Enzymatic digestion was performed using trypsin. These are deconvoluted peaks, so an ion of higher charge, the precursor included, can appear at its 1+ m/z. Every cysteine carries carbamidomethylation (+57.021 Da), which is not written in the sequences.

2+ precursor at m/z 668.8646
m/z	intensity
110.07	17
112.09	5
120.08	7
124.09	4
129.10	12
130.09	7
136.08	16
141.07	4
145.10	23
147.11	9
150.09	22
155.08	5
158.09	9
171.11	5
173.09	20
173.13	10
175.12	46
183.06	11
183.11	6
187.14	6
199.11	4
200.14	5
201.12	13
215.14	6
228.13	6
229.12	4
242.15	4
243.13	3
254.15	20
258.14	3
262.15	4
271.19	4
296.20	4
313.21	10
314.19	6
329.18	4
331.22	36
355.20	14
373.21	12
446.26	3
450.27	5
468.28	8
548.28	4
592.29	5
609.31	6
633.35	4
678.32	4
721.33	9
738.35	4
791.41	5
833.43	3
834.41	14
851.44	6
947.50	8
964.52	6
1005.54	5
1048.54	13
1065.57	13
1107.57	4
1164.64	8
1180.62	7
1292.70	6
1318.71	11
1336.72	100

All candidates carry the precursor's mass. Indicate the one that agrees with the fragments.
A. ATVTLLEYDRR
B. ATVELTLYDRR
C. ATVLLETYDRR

A, that is, ATVTLLEYDRR. b and y ions matched: 11 for A, 8 for B and 8 for C.

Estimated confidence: 0.99
What each peak is: y1 = 175.12; y2 = 331.22; y4 = 609.31; y5 = 738.35; y6 = 851.44; y7 = 964.52; y8 = 1065.57; y9 = 1164.64; y10^2 = 633.35; b2 = 173.09; b4 = 373.21; y1-NH3 = 158.09; y2-H2O = 313.21; y2-NH3 = 314.19; y4-NH3 = 592.29; y5-NH3 = 721.33; y6-H2O = 833.43; y6-NH3 = 834.41; y7-NH3 = 947.50; y8-NH3 = 1048.54; b2-H2O = 155.08; b3-H2O = 254.15; b4-H2O = 355.20; b5-H2O = 468.28; a2 = 145.10; p = 1336.72; internal TV-CO = 173.13; internal TV-H2O = 183.11; internal TL-CO = 187.14; internal TV = 201.12; internal TL = 215.14; internal LE = 243.13; Imm-R-NH3 = 112.09; Imm-Y = 136.08